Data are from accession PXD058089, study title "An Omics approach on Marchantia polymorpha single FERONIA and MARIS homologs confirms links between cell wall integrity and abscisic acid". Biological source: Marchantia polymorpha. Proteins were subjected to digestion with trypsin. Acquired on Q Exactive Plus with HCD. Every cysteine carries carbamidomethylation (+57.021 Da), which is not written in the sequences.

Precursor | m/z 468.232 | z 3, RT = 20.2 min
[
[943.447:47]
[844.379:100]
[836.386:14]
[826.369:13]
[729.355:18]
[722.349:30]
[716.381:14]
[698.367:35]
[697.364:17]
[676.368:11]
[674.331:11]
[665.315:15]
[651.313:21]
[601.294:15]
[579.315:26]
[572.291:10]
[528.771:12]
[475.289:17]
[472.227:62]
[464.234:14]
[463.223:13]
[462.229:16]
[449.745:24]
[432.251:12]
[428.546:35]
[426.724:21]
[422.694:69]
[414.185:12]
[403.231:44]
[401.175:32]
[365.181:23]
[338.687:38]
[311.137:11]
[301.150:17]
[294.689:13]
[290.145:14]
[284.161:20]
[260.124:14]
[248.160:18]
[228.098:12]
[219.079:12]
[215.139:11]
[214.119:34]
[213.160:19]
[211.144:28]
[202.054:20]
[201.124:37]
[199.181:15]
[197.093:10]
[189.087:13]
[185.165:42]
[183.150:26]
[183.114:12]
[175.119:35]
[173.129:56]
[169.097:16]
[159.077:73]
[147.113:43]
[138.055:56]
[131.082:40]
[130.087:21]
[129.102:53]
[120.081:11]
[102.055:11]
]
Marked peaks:
  102.055 imm E
  129.102 y1-H2O
  130.087 y1-NH3
  131.082 a2
  147.113 y1
  159.077 b2
  173.129 int. SI-CO
  183.114 int. SI-H2O
  185.165 int. IV-CO
  189.087 int. TS
  201.124 int. SI
  213.160 int. IV
  260.124 b3
  301.150 y5++
  365.181 y7++
  414.185 y8-NH3++
  422.694 y8++
  462.229 p-H2O+++
  463.223 y9-H2O++
  464.234 y4
  472.227 y9++
  528.771 y10++
  572.291 y11++
  601.294 y5
  674.331 b7
  729.355 y7
  826.369 y8-H2O
  844.379 y8
  943.447 y9
Proposed sequence: TGTSIVN[+0.9840]GAHETSK
Confidence: 99%
Lower-ranked matches: n/a
PTMs: deamidation on N7
Calculated monoisotopic mass: 1401.6736 Da
Explained intensity: 54%
Backbone bonds with an ion: 9 of 13
Observed mass: 1401.674 Da